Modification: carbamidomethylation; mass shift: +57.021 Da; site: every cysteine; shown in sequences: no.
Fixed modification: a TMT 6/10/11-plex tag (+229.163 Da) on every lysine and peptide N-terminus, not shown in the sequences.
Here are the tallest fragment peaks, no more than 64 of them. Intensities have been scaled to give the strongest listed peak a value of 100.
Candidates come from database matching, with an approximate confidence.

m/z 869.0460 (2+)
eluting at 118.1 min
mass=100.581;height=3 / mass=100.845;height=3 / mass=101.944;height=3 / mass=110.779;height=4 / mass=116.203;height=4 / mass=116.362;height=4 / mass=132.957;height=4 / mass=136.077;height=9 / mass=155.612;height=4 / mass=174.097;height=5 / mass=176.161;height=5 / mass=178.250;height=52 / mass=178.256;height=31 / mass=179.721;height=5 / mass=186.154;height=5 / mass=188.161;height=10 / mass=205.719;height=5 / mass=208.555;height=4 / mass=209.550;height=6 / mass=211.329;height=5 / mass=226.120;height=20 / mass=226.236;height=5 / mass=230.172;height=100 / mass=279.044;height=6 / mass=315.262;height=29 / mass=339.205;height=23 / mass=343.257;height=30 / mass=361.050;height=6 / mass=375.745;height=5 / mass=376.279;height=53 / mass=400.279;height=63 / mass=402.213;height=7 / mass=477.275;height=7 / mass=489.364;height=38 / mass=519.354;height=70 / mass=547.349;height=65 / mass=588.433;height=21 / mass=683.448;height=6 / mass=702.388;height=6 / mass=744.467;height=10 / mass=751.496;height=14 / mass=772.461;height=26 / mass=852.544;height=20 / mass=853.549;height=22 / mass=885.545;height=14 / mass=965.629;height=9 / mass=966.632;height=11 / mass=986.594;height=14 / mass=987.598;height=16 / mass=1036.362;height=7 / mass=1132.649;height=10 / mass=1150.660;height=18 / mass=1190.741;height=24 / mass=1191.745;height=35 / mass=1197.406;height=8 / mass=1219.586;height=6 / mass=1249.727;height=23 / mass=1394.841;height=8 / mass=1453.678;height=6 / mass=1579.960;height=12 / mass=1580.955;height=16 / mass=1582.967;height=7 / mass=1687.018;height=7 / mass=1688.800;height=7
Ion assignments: 136.077 immonium Y; 226.120 internal PQ; 230.172 intact tag; 315.262 a1; 339.205 internal PQL; 343.257 b1; 376.279 y1; 400.279 b2; 477.275 internal LTYV; 489.364 y2; 519.354 a3; 547.349 b3; 588.433 y3; 702.388 internal PQLTYV; 744.467 a5; 751.496 y4; 772.461 b5; 852.544 y5; 853.549 y5+i; 885.545 b6; 965.629 y6; 966.632 y6+i; 986.594 b7; 987.598 b7+i; 1190.741 y8; 1191.745 y8+i; 1394.841 y10
Candidates, best first:
1. LGFPQLTYVIK, 0.99
Precursor mass error: +7.6 ppm; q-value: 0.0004; Protein: Electron transfer flavoprotein small subunit (Dhaf_2776, B8FX81); Taxon: Desulfitobacterium hafniense; Stretches of unproven order: P4-Q5

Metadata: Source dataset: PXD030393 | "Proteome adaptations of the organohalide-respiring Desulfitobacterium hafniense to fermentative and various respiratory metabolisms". Sample: Desulfitobacterium hafniense DCB-2. Experimental condition: strain: DCB-2; material: cells; extract: OFF-Gel peptide fraction; fraction: 12. Proteolysis was carried out with trypsin. Precursors were fragmented using HCD; instrument: Orbitrap Fusion Lumos.